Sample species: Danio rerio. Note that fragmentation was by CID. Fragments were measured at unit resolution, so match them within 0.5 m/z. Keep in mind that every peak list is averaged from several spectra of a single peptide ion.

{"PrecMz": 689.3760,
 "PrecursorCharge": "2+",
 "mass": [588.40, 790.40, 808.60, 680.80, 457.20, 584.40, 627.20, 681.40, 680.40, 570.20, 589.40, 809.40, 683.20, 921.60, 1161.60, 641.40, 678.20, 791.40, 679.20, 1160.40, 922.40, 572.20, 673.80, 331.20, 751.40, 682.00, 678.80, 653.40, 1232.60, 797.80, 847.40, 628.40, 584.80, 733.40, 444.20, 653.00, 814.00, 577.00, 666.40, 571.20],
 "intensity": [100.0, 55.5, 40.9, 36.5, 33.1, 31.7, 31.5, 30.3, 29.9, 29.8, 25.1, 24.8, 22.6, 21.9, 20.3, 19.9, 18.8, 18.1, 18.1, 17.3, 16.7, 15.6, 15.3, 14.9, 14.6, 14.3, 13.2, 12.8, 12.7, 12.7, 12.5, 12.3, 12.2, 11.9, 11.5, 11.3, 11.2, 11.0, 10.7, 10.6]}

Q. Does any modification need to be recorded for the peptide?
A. Yep: cyclisation to pyroglutamate on E1 and oxidation on M4.

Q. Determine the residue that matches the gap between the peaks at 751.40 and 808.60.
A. The gap comes to 57.20. The residue that fits is glycine (G), residue mass 57.02.

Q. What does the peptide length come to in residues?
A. Number of residues: 13.

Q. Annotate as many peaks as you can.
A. y3 +IAK 331.20, y4 +L 444.20, y6 +GS 588.40, y7 +Y 751.40, y8 +G 808.60, y9 +L 921.60, y11^2 +VM(+15.99) 584.40, b4 457.20, b5 +L 570.20, b6 +G 627.20, b7 +Y 790.40, b8 +G 847.40, b11 +SLI 1160.40, y7-H2O 733.40, precursor-H2O^2 680.40, b5 iso1 571.20, y6 iso1 589.40, b7 iso1 791.40, y8 iso1 809.40

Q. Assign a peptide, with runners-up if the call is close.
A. E(-18.01)VVM(+15.99)LGYGSLIAK (99%)